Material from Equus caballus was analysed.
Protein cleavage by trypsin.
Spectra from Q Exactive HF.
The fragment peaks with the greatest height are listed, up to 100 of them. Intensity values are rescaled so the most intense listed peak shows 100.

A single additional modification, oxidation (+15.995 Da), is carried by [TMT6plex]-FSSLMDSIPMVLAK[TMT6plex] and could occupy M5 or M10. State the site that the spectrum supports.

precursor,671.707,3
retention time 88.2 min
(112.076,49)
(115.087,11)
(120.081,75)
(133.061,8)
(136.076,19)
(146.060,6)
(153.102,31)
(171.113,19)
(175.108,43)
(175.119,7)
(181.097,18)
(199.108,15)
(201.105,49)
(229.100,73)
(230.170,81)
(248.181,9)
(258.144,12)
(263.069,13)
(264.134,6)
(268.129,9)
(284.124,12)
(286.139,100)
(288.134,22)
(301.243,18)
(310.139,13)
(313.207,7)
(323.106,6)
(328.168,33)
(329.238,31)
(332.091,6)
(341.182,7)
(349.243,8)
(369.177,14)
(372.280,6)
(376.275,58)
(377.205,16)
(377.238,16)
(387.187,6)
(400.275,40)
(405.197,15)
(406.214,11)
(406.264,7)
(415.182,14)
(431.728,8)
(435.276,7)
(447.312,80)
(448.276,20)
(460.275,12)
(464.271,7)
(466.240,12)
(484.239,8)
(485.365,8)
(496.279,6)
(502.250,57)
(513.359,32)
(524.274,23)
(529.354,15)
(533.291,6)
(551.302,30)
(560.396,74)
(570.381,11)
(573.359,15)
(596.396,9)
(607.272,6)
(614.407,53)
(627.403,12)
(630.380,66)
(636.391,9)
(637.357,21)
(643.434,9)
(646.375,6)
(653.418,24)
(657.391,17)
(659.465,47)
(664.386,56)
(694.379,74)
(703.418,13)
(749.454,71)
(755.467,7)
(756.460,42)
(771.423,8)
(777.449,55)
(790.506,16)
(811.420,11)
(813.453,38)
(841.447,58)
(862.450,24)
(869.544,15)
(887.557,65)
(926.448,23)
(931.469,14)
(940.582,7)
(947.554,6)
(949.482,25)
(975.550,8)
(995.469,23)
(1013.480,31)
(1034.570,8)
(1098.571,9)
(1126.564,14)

When tested against y6 at 887.557, b6 at 926.448 and b7 at 1013.480, the placement at M5 holds and the placement at M10 does not. The site is M5, that is, [TMT6plex]-FSSLM[Oxidation]DSIPMVLAK[TMT6plex].

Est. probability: 0.99
Fragment matches: immonium F at 120.08, intact tag at 230.17, internal PMV at 328.17, a1 at 349.24, y1 at 376.28, b1 at 377.24, y2 at 447.31, b2 at 464.27, b3-H2O at 533.29, b3 at 551.30, y3 at 560.40, a4 at 636.39, b4-H2O at 646.38, y4 at 659.47, b4 at 664.39, y5 at 790.51, b5 at 811.42, b6-CH4SO at 862.45, y6 at 887.56, b6 at 926.45, b7-CH4SO at 949.48, b7-H2O at 995.47, b7 at 1013.48, a8 at 1098.57, b8 at 1126.56